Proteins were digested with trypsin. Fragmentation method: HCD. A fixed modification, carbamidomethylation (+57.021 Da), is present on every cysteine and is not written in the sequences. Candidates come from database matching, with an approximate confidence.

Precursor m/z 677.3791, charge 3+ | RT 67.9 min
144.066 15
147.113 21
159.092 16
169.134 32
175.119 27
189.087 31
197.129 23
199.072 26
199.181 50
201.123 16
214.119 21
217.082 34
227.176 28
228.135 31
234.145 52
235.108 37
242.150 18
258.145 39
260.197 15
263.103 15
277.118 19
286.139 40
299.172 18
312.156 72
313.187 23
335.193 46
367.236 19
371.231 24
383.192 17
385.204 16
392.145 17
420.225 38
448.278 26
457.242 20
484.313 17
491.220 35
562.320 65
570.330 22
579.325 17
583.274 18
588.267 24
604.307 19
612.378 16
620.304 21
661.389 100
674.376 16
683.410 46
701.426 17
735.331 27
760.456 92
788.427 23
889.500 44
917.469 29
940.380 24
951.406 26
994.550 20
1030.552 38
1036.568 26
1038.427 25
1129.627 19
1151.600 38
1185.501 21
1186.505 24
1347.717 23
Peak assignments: y1 +K (147.113), y2 +S (234.145), y3 +T (335.193), y4 +L (448.278), y5 +N (562.320), y6 +V (661.389), y7 +V (760.456), y8 +E (889.500), y9 +F (1036.568), y10 +D (1151.600), y12 +PV (1347.717), b2 +IL (227.176), b5 +SAV (484.313), b6 +Q (612.378), b7 +A (683.410), b10 +PVD (994.550), b4-H2O (367.236), a2 (199.181), SAV internal (258.145), AVQ internal (299.172), PVD internal (312.156), VVN internal (313.187), LSAV internal (371.231), APVD internal (383.192), DFE internal (392.145), PVDFE internal (588.267)
ID: ILSAVQAPVDFEVVNLTSK
Probability: 99%
Not ruled out: -
Intensity explained: 51% | Bond coverage: 14 of 18